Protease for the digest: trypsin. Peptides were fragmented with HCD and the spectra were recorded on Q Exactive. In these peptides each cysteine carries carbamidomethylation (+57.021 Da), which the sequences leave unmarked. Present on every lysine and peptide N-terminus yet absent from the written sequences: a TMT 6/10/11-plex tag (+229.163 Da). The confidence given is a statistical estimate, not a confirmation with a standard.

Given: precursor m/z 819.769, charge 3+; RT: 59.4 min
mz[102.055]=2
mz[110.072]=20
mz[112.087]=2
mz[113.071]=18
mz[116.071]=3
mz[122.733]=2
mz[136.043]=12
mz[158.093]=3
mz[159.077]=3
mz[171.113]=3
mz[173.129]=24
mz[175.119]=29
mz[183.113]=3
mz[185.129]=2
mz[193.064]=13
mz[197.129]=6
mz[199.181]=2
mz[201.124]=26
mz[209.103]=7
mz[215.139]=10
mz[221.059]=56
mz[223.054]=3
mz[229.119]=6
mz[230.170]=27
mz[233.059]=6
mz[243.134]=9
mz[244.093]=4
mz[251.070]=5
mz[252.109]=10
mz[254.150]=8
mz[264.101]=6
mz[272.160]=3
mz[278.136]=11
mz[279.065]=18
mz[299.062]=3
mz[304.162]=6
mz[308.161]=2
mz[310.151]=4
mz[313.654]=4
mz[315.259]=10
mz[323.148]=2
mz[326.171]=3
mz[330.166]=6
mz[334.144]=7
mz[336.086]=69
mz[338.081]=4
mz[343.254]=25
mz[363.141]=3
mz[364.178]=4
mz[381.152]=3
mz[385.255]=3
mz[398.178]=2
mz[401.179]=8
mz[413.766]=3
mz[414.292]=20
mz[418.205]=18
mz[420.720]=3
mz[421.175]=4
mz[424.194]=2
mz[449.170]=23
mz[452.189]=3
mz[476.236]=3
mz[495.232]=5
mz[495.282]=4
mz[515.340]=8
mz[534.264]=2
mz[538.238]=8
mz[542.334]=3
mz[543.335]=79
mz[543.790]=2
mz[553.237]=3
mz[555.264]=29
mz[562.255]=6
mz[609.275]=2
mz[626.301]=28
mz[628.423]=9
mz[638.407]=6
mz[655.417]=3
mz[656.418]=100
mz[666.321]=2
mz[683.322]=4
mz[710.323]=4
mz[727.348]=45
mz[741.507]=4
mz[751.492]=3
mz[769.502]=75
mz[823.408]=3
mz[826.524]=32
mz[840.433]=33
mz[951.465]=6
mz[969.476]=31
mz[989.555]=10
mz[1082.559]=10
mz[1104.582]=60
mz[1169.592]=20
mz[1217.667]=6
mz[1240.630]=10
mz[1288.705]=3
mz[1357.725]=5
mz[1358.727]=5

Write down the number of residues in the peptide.
The peptide has 20 residues.

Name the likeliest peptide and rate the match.
IAELLGM[+31.9898]DLASLEITAHNER - 0.90

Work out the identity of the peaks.
175.119: y1; 304.162: y2; 418.205: y3; 555.264: y4; 278.136: y4++; 626.301: y5; 313.654: y5++; 727.348: y6; 364.178: y6++; 840.433: y7; 420.720: y7++; 969.476: y8; 1082.559: y9; 1169.592: y10; 1240.630: y11; 343.254: b1; 414.292: b2; 543.335: b3; 656.418: b4; 769.502: b5; 826.524: b6; 989.555: b7; 1104.582: b8; 1217.667: b9; 1288.705: b10; 158.093: y1-NH3; 401.179: y3-NH3; 538.238: y4-NH3; 609.275: y5-NH3; 710.323: y6-NH3; 823.408: y7-NH3; 951.465: y8-H2O; 476.236: y8-H2O++; 638.407: b4-H2O; 751.492: b5-H2O; 1357.725: b11-H2O; 315.259: a1; 515.340: a3; 628.423: a4; 741.507: a5; 159.077: int(AS); 171.113: int(LG); 173.129: int(SL-CO); 183.113: int(SL-H2O); 185.129: int(LA); 193.064: int(GM[+31.9898]-CO); 197.129: int(IT-H2O); 201.124: int(SL); 209.103: int(AH); 215.139: int(IT); 221.059: int(GM[+31.9898]); 229.119: int(DL); 243.134: int(EL); 244.093: int(NE); 251.070: int(M[+31.9898]D-CO); 252.109: int(HN); 254.150: int(LAS-H2O); 272.160: int(LAS); 279.065: int(M[+31.9898]D); 310.151: int(TAH); 323.148: int(AHN); 330.166: int(SLE); 334.144: int(LGM[+31.9898]); 336.086: int(GM[+31.9898]D); 363.141: int(HNE-H2O); 381.152: int(HNE); 424.194: int(TAHN); 449.170: int(LGM[+31.9898]D); 452.189: int(AHNE); 102.055: Imm-E; 110.072: Imm-H; 112.087: Imm-R-NH3; 230.170: cleaved tag; 1358.727: b11-H2O M+1

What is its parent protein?
Ryanodine receptor 1 (Ryr1, E9PZQ0), residues 4735 to 4754.

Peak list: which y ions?
y1, y2, y3, y4, y5, y6, y7, y8, y9, y10 and y11.

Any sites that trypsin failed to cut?
Zero missed sites.